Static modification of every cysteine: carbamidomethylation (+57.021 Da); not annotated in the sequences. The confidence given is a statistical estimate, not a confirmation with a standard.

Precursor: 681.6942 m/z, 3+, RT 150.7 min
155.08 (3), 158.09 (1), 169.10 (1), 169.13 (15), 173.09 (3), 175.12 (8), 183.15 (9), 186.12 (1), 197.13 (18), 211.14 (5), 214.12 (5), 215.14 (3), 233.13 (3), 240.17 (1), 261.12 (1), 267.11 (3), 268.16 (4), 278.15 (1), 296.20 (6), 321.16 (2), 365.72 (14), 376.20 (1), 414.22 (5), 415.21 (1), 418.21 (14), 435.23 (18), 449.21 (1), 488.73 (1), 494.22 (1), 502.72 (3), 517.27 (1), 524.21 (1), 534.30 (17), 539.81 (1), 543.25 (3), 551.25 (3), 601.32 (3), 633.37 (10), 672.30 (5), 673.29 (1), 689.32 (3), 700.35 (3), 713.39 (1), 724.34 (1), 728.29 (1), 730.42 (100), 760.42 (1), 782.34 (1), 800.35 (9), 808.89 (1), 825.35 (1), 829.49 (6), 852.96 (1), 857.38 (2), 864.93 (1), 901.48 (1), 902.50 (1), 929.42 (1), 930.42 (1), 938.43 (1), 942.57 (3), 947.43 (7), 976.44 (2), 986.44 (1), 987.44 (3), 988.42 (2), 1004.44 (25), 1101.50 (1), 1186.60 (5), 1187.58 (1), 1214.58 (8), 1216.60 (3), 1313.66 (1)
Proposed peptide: LYHEEQFGPLVPVVPYR
Conf.: 99%
Elemental formula: C98H143N23O25; Monoisotopic mass: 2042.0625 Da; Matched intensity: 84%; Bond coverage: 13 of 16; Measured neutral mass: 2042.061 Da
Ion assignments: int(GP) 155.08, y1-NH3 158.09, int(VP-CO) 169.13, y1 175.12, int(PL-CO) 183.15, int(VP) 197.13, int(PL) 211.14, int(PY-CO) 233.13, int(PY) 261.12, int(HE) 267.11, int(GPL) 268.16, int(VPV) 296.20, y2-NH3 321.16, y6 2+ 365.72, b3 414.22, y3-NH3 418.21, y3 435.23, b8-NH3 2+ 494.22, b8 2+ 502.72, y4-NH3 517.27, int(HEEQ) 524.21, y4 534.30, b4 543.25, b9 2+ 551.25, y5 633.37, b5 672.30, y6-NH3 713.39, y6 730.42, b6-H2O 782.34, b6 800.35, y7 829.49, b7-H2O 929.42, y8 942.57, b7 947.43, b8-H2O 986.44, b8 1004.44, b9 1101.50, b10 1214.58, b11 1313.66

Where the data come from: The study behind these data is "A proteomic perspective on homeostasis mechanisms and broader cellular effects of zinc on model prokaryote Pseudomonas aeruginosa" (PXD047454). organism=Pseudomonas aeruginosa PAO1. Sample conditions: material: cells; medium: M9 minimal medium; time: 16 h (mid-log phase). Protease for the digest: trypsin. Instrument = Q Exactive.